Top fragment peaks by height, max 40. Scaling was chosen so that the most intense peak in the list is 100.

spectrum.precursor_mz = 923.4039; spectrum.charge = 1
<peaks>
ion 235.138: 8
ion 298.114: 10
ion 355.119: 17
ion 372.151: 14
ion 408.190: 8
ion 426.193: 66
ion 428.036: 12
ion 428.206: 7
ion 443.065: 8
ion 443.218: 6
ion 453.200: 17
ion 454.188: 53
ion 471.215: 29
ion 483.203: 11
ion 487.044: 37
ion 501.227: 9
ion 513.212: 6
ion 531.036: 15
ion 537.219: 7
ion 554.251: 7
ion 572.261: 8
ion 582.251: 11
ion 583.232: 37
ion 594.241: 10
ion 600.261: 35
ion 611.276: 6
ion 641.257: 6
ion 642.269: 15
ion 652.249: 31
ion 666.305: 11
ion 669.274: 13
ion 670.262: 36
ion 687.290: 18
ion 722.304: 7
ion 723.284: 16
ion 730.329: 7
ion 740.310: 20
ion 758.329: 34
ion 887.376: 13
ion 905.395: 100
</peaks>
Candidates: {"QEGGVESAF": "99%"}
Modified residues: none
Matched intensity: 60%
From protein: Macrophage-capping protein (CAPG, P40121)
Location: 117-125
Taxon: Homo sapiens
Measured neutral mass: 922.397 Da
Stretches of unproven order: Q1-E2
Explained peaks:
355.119 → b4-NH3
372.151 → b4
443.218 → a5
453.200 → y4
454.188 → b5-NH3
471.215 → b5
572.261 → a6
582.251 → b6-H2O
583.232 → b6-NH3
600.261 → b6
666.305 → y7
669.274 → b7-H2O
670.262 → b7-NH3
687.290 → b7
730.329 → a8
740.310 → b8-H2O
758.329 → b8
905.395 → prec-H2O

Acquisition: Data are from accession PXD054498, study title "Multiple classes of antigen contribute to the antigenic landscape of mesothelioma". Derived from Homo sapiens. Conditions of this sample: material: pleural effusion cells; clinical group: epithelioid malignant pleural mesothelioma; extract: HLA class I peptides (W6/32 immunoprecipitation). Enzyme field: none; sample not digested. Instrument of acquisition: Bruker Daltonics timsTOF series.